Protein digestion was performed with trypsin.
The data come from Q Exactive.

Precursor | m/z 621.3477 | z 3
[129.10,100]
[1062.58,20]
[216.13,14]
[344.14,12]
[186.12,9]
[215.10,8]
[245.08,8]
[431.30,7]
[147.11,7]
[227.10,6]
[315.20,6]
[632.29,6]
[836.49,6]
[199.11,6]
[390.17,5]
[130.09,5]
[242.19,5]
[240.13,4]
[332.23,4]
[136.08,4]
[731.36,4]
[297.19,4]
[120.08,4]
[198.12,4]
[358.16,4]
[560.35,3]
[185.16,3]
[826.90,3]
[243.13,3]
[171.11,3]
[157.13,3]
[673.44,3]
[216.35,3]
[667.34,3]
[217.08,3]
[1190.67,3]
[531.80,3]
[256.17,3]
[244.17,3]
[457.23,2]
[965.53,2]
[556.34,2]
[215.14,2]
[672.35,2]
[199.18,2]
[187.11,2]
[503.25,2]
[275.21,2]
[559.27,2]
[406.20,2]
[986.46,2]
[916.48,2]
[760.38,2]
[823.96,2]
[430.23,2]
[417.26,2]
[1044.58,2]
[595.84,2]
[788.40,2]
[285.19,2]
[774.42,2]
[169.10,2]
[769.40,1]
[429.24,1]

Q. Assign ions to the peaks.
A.
y1 147.11
y2 275.21
y3 332.23
y4 431.30
y5 560.35
y7 836.49
y8 965.53
y9 1062.58
y9^2 531.80
y10 1190.67
y10^2 595.84
y13^2 774.42
y14^2 823.96
b2 216.13
b3 315.20
b4 430.23
b5 559.27
b6 672.35
y1-H2O 129.10
y1-NH3 130.09
y9-H2O 1044.58
b2-H2O 198.12
b2-NH3 199.11
b3-H2O 297.19
internal-VGK 285.19
internal-VDE 344.14
internal-DEL 358.16
internal-PEY 390.17
internal-EYL 406.20
internal-VDEL 457.23
internal-PEYL 503.25
internal-PEYLE 632.29
internal-PEYLEV 731.36
Imm-Y 136.08

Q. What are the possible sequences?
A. SKVDELKPEYLEVGKK - 99%

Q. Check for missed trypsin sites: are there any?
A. Yes, 2: after K2 and K15.